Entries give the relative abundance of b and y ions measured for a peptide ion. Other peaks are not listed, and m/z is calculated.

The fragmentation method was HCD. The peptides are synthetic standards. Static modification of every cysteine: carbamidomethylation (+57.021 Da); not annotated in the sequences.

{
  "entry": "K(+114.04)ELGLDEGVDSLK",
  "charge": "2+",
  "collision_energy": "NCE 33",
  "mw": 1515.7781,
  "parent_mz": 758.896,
  "ions": [[1145.605, 100, "y11"], [1032.521, 73, "y10"], [485.272, 34, "b3"], [372.188, 33, "b2"], [462.256, 31, "y4"], [862.415, 29, "y8"], [147.113, 26, "y1"], [1274.647, 24, "y12"], [618.346, 23, "y6"], [747.388, 20, "y7"], [347.229, 19, "y3"], [975.499, 16, "y9"], [260.197, 13, "y2"]]
}

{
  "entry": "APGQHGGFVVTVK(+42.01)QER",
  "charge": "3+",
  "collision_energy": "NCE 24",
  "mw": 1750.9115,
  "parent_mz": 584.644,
  "ions": [[802.442, 100, "y6"], [602.326, 74, "y4"], [851.416, 59, "b9"], [701.394, 45, "y5"], [426.212, 44, "b9^2"], [401.725, 38, "y6^2"], [950.484, 33, "b10"], [475.746, 32, "b10^2"], [432.220, 25, "y3"], [901.510, 24, "y7"], [526.270, 22, "b11^2"], [451.259, 16, "y7^2"], [752.347, 16, "b8"], [351.201, 15, "y5^2"], [1051.532, 9, "b11"], [376.677, 8, "b8^2"], [301.666, 6, "y4^2"], [304.162, 6, "y2"], [575.804, 6, "b12^2"], [175.119, 5, "y1"], [660.857, 5, "b13^2"], [792.418, 5, "y14^2"], [1150.600, 4, "b12"], [724.886, 2, "b14^2"], [840.944, 2, "y15^2"], [169.097, 1, "b2"], [1000.579, 1, "y8"]]
}

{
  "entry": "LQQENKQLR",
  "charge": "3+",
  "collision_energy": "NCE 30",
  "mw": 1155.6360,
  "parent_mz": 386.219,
  "ions": [[416.262, 100, "y3"], [175.119, 85, "y1"], [288.203, 74, "y2"], [658.399, 68, "y5"], [787.442, 59, "y6"], [544.357, 53, "y4"], [329.703, 32, "y5^2"], [242.150, 29, "b2"], [458.254, 26, "y7^2"], [522.283, 18, "y8^2"], [272.682, 6, "y4^2"], [394.225, 6, "y6^2"]]
}

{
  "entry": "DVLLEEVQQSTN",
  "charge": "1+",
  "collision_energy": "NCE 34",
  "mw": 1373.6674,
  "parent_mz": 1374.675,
  "ions": [[328.187, 100, "b3"], [699.356, 73, "b6"], [441.271, 48, "b4"], [570.313, 47, "b5"], [215.103, 30, "b2"], [798.424, 25, "b7"], [577.258, 9, "y5"], [234.108, 8, "y2"], [449.199, 7, "y4"], [133.061, 6, "y1"], [321.140, 4, "y3"], [1054.542, 4, "b9"], [926.483, 3, "b8"], [676.326, 2, "y6"]]
}